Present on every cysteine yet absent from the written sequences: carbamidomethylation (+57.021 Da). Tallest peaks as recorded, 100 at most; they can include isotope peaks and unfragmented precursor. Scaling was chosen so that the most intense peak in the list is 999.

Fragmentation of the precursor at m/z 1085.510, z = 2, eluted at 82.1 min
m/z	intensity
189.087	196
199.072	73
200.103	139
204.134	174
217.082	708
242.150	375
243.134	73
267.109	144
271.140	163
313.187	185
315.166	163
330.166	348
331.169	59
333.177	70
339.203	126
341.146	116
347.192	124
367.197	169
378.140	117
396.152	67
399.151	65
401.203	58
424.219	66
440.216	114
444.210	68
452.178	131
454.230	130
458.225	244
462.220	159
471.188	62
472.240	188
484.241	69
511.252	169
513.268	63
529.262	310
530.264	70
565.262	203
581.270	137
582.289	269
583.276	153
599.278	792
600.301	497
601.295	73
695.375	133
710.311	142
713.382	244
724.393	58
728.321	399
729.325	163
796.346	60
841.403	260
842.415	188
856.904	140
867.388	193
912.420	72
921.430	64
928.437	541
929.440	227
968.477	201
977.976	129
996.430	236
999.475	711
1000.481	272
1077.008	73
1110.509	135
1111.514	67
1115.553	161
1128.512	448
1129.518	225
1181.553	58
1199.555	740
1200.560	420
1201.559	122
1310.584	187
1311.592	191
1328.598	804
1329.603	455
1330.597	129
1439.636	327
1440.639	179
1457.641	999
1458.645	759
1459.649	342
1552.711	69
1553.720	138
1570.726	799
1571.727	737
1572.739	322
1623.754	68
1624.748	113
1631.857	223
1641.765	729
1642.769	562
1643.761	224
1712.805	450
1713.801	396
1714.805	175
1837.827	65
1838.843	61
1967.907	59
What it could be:
* SELQAALEEAEASLEHEEGK | 99%
Theoretical neutral mass: 2169.0073 Da
Backbone bonds with an ion: 17 of 19
Protein's organism: Mus musculus
Measured neutral mass: 2169.005 Da
Residues the ladder does not order: S1-E2, G19-K20
Fragment assignments: 189.09 (a2+); 199.07 (b2-H2O+); 200.10 (internal QA); 204.13 (y2+); 217.08 (b2+); 242.15 (internal LQ); 243.13 (internal EL); 267.11 (internal EH); 271.14 (internal QAA); 313.19 (internal LQA); 315.17 (y3-H2O+); 330.17 (b3+); 331.17 (b3+ isotope); 333.18 (y3+); 378.14 (internal EHE-H2O); 396.15 (internal EHE); 401.20 (internal EASL); 440.22 (b4-H2O+); 444.21 (y4-H2O+); 458.23 (b4+); 462.22 (y4+); 511.25 (b5-H2O+); 529.26 (b5+); 530.26 (b5+ isotope); 581.27 (y5-H2O+); 582.29 (b6-H2O+); 583.28 (b6-NH3+); 599.28 (y5+); 600.30 (b6+); 695.38 (b7-H2O+); 710.31 (y6-H2O+); 713.38 (b7+); 728.32 (y6+); 729.33 (y6+ isotope); 841.40 (y7+); 856.90 (y16++); 912.42 (y17-NH3++); 928.44 (y8+); 929.44 (y8+ isotope); 968.48 (y18-H2O++); 999.48 (y9+); 1000.48 (y9+ isotope); 1077.01 (parent-NH3++); 1110.51 (y10-H2O+); 1111.51 (y10-H2O+ isotope); 1128.51 (y10+); 1129.52 (y10+ isotope); 1181.55 (y11-H2O+); 1199.56 (y11+); 1200.56 (y11+ isotope); 1201.56 (y11+ 2nd isotope); 1310.58 (y12-H2O+); 1311.59 (y12-H2O+ isotope); 1328.60 (y12+); 1329.60 (y12+ isotope); 1330.60 (y12+ 2nd isotope); 1439.64 (y13-H2O+); 1440.64 (y13-H2O+ isotope); 1457.64 (y13+); 1458.65 (y13+ isotope); 1459.65 (y13+ 2nd isotope); 1552.71 (y14-H2O+); 1553.72 (b15-H2O+); 1570.73 (y14+); 1571.73 (y14+ isotope); 1572.74 (y14+ 2nd isotope); 1623.75 (y15-H2O+); 1624.75 (y15-NH3+); 1641.77 (y15+); 1642.77 (y15+ isotope); 1643.76 (y15+ 2nd isotope); 1712.81 (y16+); 1713.80 (y16+ isotope); 1714.81 (y16+ 2nd isotope)

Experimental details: The sample was taken from Mus musculus. Sample details: material: soleus muscle fiber sarcoplasm, laser-microdissected; extract: tryptic digest. Protease for the digest: trypsin. The instrument used was Q Exactive.